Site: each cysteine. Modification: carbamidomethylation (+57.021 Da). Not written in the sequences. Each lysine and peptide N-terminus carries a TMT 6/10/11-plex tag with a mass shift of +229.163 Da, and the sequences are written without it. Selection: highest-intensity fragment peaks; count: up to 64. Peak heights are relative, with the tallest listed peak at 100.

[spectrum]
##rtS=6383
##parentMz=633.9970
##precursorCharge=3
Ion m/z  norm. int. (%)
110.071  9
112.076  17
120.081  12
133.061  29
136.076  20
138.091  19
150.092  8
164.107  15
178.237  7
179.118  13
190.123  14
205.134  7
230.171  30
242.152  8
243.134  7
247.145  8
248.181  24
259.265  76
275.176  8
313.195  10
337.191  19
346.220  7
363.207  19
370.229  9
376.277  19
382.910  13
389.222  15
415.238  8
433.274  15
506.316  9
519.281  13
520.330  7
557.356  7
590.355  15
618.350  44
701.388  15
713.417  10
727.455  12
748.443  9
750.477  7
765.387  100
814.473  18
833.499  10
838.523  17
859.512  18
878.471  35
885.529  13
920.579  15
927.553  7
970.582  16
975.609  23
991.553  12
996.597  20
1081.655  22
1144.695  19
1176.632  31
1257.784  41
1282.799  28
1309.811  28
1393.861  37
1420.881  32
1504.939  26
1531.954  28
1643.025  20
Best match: M[+15.9949]AAVM[+15.9949]ILQGYLDSLN
Certainty: almost certain, 99%
Alternatives: none
Modified residues: oxidation on M1 and oxidation on M5; Chemical formula: C80[13C]4H139N18[15N]O26S2; Monoisotopic mass: 1898.9685 Da; Share of listed intensity explained: 31%; Cleavages seen: 7 of 14; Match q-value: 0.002; Protein match: Putative pre-16S rRNA nuclease (yrrK, O34634); Neutral mass: 1898.969 Da
Peak annotations:
- 133.061: y1
- 136.076: Y immonium
- 230.171: cleaved tag
- 242.152: int(AAV)
- 519.281: b3
- 590.355: a4
- 618.350: b4
- 701.388: b5-CH4SO
- 765.387: b5
- 814.473: b6-CH4SO
- 878.471: b6
- 927.553: b7-CH4SO
- 991.553: b7
- 1176.632: b9

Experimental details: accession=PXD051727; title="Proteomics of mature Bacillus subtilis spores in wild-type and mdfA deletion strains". Sample: Bacillus subtilis PY79. Experimental condition: strain: PY79; material: mature spores; extract: high pH reversed-phase peptide fraction; fraction: 7. Cleavage enzyme: trypsin. Acquisition was done on Orbitrap Fusion.